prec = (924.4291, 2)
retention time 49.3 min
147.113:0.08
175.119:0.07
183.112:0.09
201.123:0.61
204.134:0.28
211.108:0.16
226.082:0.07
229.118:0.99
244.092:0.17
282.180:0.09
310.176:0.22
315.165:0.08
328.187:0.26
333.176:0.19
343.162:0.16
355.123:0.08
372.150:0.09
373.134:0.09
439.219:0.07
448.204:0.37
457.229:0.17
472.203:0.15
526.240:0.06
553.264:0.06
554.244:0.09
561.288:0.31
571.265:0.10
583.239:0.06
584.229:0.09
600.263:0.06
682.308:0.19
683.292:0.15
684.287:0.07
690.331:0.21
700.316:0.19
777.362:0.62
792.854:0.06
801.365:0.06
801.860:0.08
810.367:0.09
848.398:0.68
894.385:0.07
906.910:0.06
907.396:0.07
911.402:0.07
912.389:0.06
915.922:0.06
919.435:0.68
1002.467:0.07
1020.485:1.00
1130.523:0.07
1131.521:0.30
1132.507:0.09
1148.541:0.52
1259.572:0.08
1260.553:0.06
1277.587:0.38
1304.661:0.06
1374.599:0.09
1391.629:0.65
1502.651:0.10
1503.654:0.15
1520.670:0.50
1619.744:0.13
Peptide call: EVVENEQTAASELDEGK, 0.99
Formula: C75H122N20O34; Error: +0.2 ppm; Explained intensity: 92%; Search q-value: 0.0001; Source protein: Erythrocyte membrane protein band 4.1-like 2 (Epb41l2, A0A0G2K162); Measured neutral mass: 1846.844 Da; Residues the ladder does not order: E1-V2
Peak identities: 147.113 [y1]; 204.134 [y2]; 333.176 [y3]; 448.204 [y4]; 561.288 [y5]; 690.331 [y6]; 777.362 [y7]; 848.398 [y8]; 919.435 [y9]; 1020.485 [y10]; 1148.541 [y11]; 1277.587 [y12]; 1391.629 [y13]; 1520.670 [y14]; 1619.744 [y15]; 810.367 [y15++]; 229.118 [b2]; 328.187 [b3]; 457.229 [b4]; 700.316 [b6]; 315.165 [y3-H2O]; 1002.467 [y10-H2O]; 1130.523 [y11-H2O]; 1131.521 [y11-NH3]; 1259.572 [y12-H2O]; 1260.553 [y12-NH3]; 1374.599 [y13-NH3]; 1502.651 [y14-H2O]; 1503.654 [y14-NH3]; 801.365 [y15-H2O++]; 801.860 [y15-NH3++]; 211.108 [b2-H2O]; 310.176 [b3-H2O]; 439.219 [b4-H2O]; 553.264 [b5-H2O]; 554.244 [b5-NH3]; 682.308 [b6-H2O]; 683.292 [b6-NH3]; 911.402 [b8-H2O]; 912.389 [b8-NH3]; 201.123 [a2]; 915.922 [precursor-NH3++]; 226.082 [int(EN-H2O)]; 244.092 [int(EN)]; 343.162 [int(VEN)]; 355.123 [int(ENE-H2O)]; 372.150 [int(NEQ)]; 373.134 [int(ENE)]; 472.203 [int(VENE)]

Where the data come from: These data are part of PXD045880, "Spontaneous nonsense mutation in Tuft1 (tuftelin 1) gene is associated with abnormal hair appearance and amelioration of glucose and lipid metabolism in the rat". Sample from Rattus norvegicus. Liver powder solubilised in 1% SDS, reduced with TCEP, alkylated with MMTS, SP4 cleanup, Lys-C/trypsin digestion, C18 desalting; 50 cm C18 nanoLC, 120 min gradient, Orbitrap Exploris 480 DDA with FAIMS (-40/-60 V). Recorded for this sample: strain: BXH6 recombinant inbred; material: liver; genotype: wild type. enzyme=trypsin. Spectra were recorded on Orbitrap Exploris 480 using HCD fragmentation.